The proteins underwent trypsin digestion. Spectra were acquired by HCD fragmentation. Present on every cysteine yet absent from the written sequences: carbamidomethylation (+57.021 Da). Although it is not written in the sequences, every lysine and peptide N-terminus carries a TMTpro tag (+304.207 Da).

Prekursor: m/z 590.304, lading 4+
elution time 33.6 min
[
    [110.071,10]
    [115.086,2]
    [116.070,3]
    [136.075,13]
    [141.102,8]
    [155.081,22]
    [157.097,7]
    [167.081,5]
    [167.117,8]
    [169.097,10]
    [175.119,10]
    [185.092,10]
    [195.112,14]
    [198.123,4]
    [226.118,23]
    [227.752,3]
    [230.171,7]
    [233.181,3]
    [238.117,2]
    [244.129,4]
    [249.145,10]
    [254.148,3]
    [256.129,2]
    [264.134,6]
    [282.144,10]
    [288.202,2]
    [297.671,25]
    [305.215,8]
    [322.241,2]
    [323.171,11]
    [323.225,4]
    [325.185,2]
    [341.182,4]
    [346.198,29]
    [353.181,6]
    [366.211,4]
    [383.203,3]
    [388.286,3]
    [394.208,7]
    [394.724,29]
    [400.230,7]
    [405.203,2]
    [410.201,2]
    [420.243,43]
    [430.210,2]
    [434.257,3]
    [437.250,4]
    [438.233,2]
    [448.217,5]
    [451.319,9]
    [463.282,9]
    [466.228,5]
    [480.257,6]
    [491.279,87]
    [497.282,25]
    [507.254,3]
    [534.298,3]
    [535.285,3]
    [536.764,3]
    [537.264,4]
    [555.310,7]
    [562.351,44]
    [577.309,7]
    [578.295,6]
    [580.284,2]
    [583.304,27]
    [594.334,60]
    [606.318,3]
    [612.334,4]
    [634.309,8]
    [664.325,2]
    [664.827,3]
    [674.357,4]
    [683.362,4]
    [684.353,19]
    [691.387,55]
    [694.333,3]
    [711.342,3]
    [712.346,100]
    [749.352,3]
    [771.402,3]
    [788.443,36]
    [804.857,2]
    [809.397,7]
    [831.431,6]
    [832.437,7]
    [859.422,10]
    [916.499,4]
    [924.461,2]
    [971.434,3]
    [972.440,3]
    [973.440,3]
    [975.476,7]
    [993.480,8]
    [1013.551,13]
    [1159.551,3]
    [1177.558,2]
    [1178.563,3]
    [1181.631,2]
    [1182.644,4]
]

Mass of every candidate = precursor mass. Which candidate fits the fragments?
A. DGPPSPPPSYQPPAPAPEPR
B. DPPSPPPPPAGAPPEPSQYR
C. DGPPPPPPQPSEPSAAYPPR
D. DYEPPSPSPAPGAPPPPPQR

D, i.e. DYEPPSPSPAPGAPPPPPQR.

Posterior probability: 99%
Peak annotations: 712.346 is b3; 594.334 is y5; 691.387 is y6; 420.243 is b1; 788.443 is y7; 394.724 is y7^2; 346.198 is y6^2; 583.304 is b2; 497.282 is y4; 297.671 is y5^2; 226.118 is internal PQ; 155.081 is internal PG; 684.353 is a3; 195.112 is internal PP; 1013.551 is y10; 136.075 is imm Y; 323.171 is internal PPQ; 175.119 is y1; 282.144 is internal PPS; 185.092 is internal PS; 249.145 is y4^2; 169.097 is internal PA; 141.102 is internal PA-28; 167.117 is internal PP-28; 305.215 is tag ion; 993.480 is b6; 157.097 is internal PS-28; 400.230 is y3; 809.397 is b4; 577.309 is y5-17; 555.310 is a2; 975.476 is b6-18; 394.208 is internal PAPGA; 480.257 is y4-17; 264.134 is internal PPS-18; 353.181 is internal PSPA; 167.081 is internal PS-18; 466.228 is internal PPSPS; 674.357 is y6-17; 916.499 is y9; 198.123 is internal PQ-28; 683.362 is y14^2; 537.264 is internal PSPSPA; 507.254 is internal PSPAPG; 383.203 is y3-17; 694.333 is b3-18; 1178.563 is b8+i; 1159.551 is b8-18; 1177.558 is b8; 238.117 is internal SPA-18; 1181.631 is y12; 256.129 is internal SPA